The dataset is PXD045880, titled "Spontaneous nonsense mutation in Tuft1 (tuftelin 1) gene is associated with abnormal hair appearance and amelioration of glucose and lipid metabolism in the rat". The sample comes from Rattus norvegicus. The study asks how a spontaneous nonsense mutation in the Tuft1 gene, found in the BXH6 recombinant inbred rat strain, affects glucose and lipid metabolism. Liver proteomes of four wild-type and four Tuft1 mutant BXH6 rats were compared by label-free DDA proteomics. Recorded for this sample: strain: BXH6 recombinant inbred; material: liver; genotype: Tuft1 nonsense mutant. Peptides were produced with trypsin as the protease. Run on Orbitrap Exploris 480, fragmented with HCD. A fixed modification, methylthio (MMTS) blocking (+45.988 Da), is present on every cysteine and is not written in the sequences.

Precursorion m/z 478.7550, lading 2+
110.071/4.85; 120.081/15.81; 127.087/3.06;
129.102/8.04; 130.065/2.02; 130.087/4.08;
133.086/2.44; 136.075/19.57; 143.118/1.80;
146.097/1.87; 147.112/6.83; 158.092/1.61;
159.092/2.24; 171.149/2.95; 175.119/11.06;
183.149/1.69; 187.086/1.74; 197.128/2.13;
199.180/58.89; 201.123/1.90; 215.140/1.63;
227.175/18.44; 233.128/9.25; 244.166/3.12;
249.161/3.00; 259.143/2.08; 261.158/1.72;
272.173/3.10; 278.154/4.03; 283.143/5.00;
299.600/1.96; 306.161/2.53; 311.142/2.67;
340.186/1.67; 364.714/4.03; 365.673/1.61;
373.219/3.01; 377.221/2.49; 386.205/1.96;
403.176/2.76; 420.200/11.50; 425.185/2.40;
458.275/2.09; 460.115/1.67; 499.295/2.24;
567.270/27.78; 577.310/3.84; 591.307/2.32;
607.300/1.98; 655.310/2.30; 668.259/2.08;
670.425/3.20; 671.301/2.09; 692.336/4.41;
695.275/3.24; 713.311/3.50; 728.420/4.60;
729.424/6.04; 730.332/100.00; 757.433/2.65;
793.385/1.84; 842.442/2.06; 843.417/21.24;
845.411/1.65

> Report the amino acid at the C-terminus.
The residue is arginine (R).

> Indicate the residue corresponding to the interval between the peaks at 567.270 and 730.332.
The gap equals 163.062 and corresponds to tyrosine (Y), which has a residue mass of 163.063.

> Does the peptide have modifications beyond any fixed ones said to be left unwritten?
No modifications to list.

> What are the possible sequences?
LLYFNMR
Probability correct: 0.99

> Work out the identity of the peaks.
175.119 is y1, 306.161 is y2, 420.200 is y3, 567.270 is y4, 730.332 is y5, 365.673 is y5²⁺, 843.417 is y6, 227.175 is b2, 158.092 is y1-NH3, 403.176 is y3-NH3, 713.311 is y5-NH3, 199.180 is a2, 283.143 is internal YF-CO, 311.142 is internal YF, 425.185 is internal YFN, 120.081 is imm(F), 136.075 is imm(Y)

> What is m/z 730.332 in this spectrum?
Peak at m/z 730.332, assigned y5: the last 5 residues (YFNMR), charge 1+.

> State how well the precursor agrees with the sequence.
From the calculated m/z, 478.7548, an error of +0.5 ppm follows.

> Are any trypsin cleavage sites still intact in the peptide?
No missed sites.